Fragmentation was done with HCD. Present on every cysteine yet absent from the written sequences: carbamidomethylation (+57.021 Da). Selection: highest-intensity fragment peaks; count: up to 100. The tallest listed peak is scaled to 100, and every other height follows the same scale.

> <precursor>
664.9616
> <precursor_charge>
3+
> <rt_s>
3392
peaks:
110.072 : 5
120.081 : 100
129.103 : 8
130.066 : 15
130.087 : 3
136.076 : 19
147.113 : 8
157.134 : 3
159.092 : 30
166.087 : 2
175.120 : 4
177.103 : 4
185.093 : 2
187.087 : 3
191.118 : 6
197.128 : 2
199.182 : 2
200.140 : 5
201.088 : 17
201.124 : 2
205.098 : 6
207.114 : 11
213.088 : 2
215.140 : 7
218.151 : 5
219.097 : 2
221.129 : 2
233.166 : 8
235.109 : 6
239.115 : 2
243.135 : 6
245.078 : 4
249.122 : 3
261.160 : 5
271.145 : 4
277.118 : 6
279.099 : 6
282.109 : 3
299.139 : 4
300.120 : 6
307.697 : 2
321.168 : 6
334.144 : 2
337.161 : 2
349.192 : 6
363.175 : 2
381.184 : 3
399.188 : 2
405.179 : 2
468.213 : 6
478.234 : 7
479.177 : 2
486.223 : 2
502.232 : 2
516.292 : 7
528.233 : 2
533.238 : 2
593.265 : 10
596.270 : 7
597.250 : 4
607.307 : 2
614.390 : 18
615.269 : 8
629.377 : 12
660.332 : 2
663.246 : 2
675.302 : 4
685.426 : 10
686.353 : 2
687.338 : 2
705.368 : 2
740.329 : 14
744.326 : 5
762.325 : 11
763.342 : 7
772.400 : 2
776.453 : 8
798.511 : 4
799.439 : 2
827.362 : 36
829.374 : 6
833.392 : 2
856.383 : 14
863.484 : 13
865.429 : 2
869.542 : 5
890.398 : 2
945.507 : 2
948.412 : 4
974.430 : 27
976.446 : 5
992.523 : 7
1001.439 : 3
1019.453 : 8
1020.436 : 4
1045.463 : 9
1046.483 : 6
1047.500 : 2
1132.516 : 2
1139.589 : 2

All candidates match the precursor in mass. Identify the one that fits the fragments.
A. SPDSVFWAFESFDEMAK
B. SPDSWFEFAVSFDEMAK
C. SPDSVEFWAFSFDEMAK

Option C: SPDSVEFWAFSFDEMAK. The number of matched b and y ions is 11 for A, 9 for B and 16 for C.

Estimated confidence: confident, 98%
Peak labels:
mz,ion
120.081,F immonium
129.103,y1-H2O
130.087,y1-NH3
147.113,y1
159.092,W immonium
185.093,b2
200.140,y2-H2O
201.124,y2-NH3
207.114,internal FS-CO
213.088,internal PD
218.151,y2
235.109,internal FS
245.078,internal DE
249.122,internal EF-CO
277.118,internal EF
282.109,b3-H2O
300.120,b3
349.192,y3
399.188,internal PDSV
405.179,y7-H2O++
468.213,b5-H2O
478.234,y4
479.177,internal SFDE
486.223,b5
528.233,internal PDSVE
593.265,y5
597.250,b6-H2O
615.269,b6
675.302,internal PDSVEF
740.329,y6
744.326,b7-H2O
762.325,b7
827.362,y7
948.412,b8
974.430,y8
1001.439,b9-H2O
1019.453,b9
1045.463,y9